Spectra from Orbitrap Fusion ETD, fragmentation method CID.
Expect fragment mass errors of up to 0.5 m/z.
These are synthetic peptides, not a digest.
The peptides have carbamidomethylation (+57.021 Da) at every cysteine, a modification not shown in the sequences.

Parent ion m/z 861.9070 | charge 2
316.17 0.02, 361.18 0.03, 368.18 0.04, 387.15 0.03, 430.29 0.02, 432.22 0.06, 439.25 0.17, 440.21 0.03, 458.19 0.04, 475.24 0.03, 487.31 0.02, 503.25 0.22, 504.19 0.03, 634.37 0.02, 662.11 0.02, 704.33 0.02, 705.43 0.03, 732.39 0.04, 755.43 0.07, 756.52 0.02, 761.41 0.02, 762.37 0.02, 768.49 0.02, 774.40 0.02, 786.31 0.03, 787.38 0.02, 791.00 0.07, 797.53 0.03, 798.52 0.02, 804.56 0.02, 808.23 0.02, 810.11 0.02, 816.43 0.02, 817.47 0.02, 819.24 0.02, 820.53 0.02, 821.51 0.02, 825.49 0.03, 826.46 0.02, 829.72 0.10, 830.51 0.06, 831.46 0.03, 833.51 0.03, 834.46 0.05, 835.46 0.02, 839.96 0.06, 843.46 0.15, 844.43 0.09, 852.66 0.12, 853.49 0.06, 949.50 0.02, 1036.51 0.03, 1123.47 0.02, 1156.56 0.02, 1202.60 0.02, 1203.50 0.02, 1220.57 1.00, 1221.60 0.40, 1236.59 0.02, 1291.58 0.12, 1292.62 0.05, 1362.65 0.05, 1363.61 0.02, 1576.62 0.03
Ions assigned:
ion	m/z
y4	487.31
y5 +M[Oxidation]	634.37
y6 +A	705.43
y7 +E	834.46
y8 +D	949.50
y9 +S	1036.51
y10 +S	1123.47
y11 +P	1220.57
y12 +A	1291.58
y13 +A	1362.65
b4	361.18
b5 +A	432.22
b6 +A	503.25
b9 +PSS	774.40
b13	1236.59
b16 +NLI	1576.62
y7-H2O	816.43
y7-NH3	817.47
y11-H2O	1202.60
y11-NH3	1203.50
precursor-H2O²⁺	852.66
b6 iso1	504.19
y7 iso1	835.46
y11 iso1	1221.60
y12 iso1	1292.62
y13 iso1	1363.61
Top hit: SAAMAAPSSDEAM[Oxidation]NLIK, 99%
Calculated monoisotopic mass: 1721.7964 Da
Precursor mass error: +1.8 ppm
Cleavages seen: 11 of 16
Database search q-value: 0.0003
Precursor neutral mass: 1721.799 Da
Specificity: one end was not made by the enzyme